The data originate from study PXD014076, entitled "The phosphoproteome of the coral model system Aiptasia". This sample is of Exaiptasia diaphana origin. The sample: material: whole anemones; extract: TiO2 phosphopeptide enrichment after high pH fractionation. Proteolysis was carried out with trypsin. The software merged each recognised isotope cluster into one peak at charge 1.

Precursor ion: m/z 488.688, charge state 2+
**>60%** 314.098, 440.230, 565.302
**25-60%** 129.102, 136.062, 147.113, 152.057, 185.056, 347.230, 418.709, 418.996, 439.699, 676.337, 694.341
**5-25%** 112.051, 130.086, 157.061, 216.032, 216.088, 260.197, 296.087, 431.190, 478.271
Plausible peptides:
* S(+79.97)DESMSLK, 99%
Modifications: phosphorylation on S1; Calculated monoisotopic mass: 975.3620 Da; Intensity explained: 59%; Backbone bonds with an ion: 6 of 7; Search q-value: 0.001; Protein's organism: Exaiptasia diaphana; Stretches of unproven order: S1-D2
Fragment assignments: 129.102 -> y1-H2O, 130.086 -> y1-NH3, 147.113 -> y1, 185.056 -> b2-H3PO4, 260.197 -> y2, 314.098 -> b3-H3PO4, 347.230 -> y3, 439.699 -> precursor-H3PO4^2, 478.271 -> y4, 565.302 -> y5, 676.337 -> y6-H2O, 694.341 -> y6